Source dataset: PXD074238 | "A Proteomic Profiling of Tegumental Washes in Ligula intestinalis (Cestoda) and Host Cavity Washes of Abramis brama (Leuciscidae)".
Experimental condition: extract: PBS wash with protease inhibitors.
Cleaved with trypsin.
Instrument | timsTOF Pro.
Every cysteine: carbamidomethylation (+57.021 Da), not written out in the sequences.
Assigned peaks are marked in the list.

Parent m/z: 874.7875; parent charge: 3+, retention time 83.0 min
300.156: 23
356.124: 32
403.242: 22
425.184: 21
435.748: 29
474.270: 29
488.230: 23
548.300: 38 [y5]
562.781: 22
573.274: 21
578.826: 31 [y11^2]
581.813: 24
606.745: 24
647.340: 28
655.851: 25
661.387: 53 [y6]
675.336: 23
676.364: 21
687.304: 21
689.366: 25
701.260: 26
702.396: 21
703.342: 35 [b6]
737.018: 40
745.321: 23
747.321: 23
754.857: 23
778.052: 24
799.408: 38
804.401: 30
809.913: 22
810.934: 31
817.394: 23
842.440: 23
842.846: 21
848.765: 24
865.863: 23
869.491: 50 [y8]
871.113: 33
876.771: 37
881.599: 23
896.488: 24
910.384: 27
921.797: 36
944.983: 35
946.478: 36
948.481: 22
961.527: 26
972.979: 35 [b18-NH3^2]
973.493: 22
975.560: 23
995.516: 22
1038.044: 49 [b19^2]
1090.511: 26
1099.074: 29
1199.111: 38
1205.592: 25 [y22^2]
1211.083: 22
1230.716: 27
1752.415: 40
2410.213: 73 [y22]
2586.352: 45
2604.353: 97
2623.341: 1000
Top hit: VINDNFVIVEGLMSTVHAITATQK, carrying a sodium ion in place of a proton (+21.982 Da) at an undetermined site
Posterior probability: 0.40
Neutral mass: 2621.341 Da